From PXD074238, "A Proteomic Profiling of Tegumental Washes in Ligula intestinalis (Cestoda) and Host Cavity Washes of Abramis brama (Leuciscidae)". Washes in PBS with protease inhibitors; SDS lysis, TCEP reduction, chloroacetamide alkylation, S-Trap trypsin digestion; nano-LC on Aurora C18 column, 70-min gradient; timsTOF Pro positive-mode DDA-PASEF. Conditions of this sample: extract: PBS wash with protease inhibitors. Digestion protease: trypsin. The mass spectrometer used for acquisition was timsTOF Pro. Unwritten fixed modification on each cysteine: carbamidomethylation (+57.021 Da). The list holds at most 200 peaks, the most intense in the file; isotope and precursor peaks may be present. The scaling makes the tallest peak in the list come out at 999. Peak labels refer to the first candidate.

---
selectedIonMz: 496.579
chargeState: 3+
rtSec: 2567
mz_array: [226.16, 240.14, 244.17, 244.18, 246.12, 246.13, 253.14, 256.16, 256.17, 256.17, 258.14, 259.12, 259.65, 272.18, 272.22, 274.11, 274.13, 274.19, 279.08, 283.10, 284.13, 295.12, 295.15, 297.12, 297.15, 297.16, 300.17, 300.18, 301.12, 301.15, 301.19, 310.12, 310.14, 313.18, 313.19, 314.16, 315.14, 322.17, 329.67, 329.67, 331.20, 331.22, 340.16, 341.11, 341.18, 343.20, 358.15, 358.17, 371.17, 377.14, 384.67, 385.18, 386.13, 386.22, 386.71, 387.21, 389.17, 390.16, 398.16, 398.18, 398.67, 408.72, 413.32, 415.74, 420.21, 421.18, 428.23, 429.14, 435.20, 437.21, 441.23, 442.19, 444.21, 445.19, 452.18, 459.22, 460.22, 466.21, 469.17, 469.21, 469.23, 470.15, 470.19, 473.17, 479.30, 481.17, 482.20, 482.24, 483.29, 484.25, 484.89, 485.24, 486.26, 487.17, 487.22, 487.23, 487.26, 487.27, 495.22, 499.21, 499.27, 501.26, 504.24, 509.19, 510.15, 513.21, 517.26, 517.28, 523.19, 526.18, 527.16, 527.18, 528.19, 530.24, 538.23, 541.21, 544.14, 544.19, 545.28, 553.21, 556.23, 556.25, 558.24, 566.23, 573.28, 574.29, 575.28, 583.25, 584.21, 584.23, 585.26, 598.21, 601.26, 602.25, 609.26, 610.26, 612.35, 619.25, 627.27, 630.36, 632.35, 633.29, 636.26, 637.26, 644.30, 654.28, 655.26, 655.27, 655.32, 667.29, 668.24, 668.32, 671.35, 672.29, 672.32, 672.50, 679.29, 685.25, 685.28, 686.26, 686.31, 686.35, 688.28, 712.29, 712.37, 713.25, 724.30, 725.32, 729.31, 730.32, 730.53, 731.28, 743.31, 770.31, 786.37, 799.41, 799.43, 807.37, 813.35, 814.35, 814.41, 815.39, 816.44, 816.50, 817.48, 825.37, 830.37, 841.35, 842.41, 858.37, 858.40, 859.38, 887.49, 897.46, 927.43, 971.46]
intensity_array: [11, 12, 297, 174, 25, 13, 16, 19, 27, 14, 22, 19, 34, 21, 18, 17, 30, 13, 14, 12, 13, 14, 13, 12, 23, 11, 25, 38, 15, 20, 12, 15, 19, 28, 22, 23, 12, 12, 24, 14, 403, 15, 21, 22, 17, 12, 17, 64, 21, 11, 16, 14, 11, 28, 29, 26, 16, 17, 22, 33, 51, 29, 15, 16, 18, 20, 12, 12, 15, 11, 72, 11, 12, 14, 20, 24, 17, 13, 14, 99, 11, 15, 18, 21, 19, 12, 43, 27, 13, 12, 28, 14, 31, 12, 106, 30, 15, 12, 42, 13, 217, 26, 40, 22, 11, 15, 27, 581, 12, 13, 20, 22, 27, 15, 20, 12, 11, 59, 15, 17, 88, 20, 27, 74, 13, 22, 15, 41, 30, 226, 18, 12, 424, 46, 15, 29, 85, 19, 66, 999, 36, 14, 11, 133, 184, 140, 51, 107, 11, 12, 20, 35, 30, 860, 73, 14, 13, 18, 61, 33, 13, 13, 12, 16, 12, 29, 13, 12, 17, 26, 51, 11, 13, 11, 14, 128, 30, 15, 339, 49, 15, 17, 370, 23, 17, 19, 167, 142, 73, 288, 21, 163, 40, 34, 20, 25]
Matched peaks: y(2) (244.17); y(3) (331.20); y(4) (517.28); y(5) (630.36); y(6) (816.44); y(6)^2 (408.72); y(7) (887.49); y(8)^2 (501.26); b(3) (301.15); b(4) (358.17); b(5) (487.22); b(6) (601.26); b(7) (672.29); b(8) (858.37); b(9) (971.46); y(3)-H2O (313.18); y(4)-H2O (499.27); y(5)-H2O (612.35); y(6)-NH3 (799.41); b(3)-NH3 (284.13); b(4)-H2O (340.16); b(5)-H2O (469.21); b(5)-NH3 (470.19); b(6)-H2O (583.25); b(6)-NH3 (584.23); b(7)-H2O (654.28); b(7)-NH3 (655.26); b(8)-NH3 (841.35); b(8)-NH3^2 (421.18); a(7) (644.30); a(8) (830.37); internal GEN-H2O (283.10); internal GEN (301.12); internal WSP (371.17); internal WLWS (573.28); b(8) M+1 (859.38)
Likeliest peptide: KGDGENAWLWSPK - 99%
Elemental formula: C68H98N18O20
Calculated monoisotopic mass: 1486.7205 Da
Bonds covered: 9 of 12
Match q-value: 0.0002